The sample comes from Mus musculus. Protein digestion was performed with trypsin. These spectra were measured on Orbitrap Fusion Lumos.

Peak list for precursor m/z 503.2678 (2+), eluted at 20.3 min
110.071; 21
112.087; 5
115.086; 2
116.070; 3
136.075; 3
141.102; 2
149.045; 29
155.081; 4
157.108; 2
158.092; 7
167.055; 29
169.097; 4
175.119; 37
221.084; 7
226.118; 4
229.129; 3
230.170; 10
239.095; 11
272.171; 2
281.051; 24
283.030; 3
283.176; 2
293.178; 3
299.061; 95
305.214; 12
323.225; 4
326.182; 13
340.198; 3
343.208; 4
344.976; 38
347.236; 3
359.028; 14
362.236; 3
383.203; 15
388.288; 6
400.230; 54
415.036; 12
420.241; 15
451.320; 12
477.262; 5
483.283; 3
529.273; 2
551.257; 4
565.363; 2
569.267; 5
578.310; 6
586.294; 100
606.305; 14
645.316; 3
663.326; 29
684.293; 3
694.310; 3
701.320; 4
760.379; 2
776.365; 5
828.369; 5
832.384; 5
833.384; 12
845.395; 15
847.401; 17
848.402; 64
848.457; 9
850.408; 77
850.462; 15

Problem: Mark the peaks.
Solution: y1 at 175.119, y3 at 343.208, y4 at 400.230, y5 at 529.273, y6 at 586.294, b1 at 420.241, b2 at 477.262, b3 at 606.305, b4 at 663.326, b5 at 760.379, y1-H2O at 157.108, y1-NH3 at 158.092, y2-NH3 at 229.129, y3-NH3 at 326.182, y4-NH3 at 383.203, y6-NH3 at 569.267, b4-H2O at 645.316, a3 at 578.310, internal-GPA at 226.118, imm R-NH3 at 112.087, intact tag at 305.214

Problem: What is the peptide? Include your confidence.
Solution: (+304.21)-DGEGPAR [99%]

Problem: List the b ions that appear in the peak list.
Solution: b1, b2, b3, b4 and b5.

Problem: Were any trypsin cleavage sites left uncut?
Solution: None present.

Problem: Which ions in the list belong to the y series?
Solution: y1, y3, y4, y5 and y6.

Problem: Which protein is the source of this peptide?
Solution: Inactive C-alpha-formylglycine-generating enzyme 2 (Sumf2, Q8BPG6), residues 57 to 63.